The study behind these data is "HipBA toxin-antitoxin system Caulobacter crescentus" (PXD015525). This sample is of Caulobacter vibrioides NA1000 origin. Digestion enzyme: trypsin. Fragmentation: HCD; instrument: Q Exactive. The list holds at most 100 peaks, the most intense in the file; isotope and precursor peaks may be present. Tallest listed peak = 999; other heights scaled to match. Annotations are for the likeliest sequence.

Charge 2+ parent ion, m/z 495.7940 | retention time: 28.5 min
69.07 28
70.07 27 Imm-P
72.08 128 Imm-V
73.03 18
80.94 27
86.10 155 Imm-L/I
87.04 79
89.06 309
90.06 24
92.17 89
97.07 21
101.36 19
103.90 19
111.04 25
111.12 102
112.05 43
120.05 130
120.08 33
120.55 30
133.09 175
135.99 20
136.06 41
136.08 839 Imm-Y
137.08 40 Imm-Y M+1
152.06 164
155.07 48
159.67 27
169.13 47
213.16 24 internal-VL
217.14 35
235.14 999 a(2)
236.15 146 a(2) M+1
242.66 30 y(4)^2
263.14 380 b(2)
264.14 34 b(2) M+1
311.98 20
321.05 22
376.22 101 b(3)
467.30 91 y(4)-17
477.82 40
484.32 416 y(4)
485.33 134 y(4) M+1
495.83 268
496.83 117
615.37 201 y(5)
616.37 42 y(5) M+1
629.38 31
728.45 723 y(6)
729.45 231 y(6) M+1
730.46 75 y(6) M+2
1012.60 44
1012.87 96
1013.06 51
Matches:
1. YVLMPLRV (prob. 90%)
Mods: none
Elemental formula: C47H79N11O10S
Calculated monoisotopic mass: 989.5732 Da
Mass error: +0.2 ppm
Intensity explained: 68%
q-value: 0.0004
Residues the ladder does not order: Y1-V2, P5-V8